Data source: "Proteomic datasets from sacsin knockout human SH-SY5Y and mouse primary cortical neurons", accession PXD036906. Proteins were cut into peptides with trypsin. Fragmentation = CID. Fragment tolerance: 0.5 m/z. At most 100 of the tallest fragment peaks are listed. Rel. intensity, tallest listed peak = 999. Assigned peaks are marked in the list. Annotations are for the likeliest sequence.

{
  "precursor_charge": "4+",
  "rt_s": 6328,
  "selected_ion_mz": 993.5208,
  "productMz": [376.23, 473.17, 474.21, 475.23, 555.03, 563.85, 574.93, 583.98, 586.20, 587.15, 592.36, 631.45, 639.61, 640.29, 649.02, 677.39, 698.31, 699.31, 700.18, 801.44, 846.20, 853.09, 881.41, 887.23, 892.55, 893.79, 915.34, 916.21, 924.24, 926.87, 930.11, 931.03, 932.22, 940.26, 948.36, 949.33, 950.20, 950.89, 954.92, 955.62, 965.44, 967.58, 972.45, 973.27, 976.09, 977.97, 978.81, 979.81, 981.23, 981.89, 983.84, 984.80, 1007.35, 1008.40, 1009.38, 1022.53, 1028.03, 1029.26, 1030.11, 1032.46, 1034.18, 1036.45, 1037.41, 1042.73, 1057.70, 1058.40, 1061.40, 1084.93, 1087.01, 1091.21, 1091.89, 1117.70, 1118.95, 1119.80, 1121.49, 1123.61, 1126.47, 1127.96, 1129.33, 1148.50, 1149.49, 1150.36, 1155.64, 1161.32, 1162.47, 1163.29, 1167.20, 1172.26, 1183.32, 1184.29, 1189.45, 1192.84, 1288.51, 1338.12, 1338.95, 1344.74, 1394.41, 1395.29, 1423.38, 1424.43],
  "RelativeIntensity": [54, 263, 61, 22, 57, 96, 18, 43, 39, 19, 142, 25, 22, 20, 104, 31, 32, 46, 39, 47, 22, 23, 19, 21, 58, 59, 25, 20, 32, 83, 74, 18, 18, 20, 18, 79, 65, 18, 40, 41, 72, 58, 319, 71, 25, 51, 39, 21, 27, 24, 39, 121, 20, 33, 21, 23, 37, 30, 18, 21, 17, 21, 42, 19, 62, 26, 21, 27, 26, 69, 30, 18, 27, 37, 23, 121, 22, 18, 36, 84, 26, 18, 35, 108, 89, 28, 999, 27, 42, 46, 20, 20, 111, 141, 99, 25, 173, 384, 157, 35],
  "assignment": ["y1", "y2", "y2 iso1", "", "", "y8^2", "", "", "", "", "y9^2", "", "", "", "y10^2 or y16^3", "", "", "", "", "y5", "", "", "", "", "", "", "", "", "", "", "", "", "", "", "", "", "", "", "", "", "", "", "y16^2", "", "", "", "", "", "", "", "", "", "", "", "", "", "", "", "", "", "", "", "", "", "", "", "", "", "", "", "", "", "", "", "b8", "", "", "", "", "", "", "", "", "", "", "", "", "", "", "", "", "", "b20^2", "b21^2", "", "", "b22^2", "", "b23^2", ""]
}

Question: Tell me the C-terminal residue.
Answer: Lysine, symbol K.

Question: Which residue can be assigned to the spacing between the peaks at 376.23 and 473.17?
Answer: For a gap of 96.94, the match is proline (P), with residue mass 97.05.

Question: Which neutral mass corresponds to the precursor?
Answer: Neutral mass = 4 × (m/z − 1.00728) = 3970.054 Da.

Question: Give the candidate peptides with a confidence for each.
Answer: [+229.1629]-EEAVQTFSYLC[+57.0215]DLIESNHPIVLGPNNTNLPK[+229.1629] (confidence 99%)

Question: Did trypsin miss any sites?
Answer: The peptide contains none.

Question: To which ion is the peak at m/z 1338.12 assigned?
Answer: The ion at m/z 1338.12 is b21^2, corresponding to the first 21 residues (EEAVQTFSYLCDLIESNHPIV), charge 2+.

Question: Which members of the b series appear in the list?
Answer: b8, b20, b21, b22 and b23.

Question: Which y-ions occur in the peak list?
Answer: y1, y2, y5, y8, y9 and y16.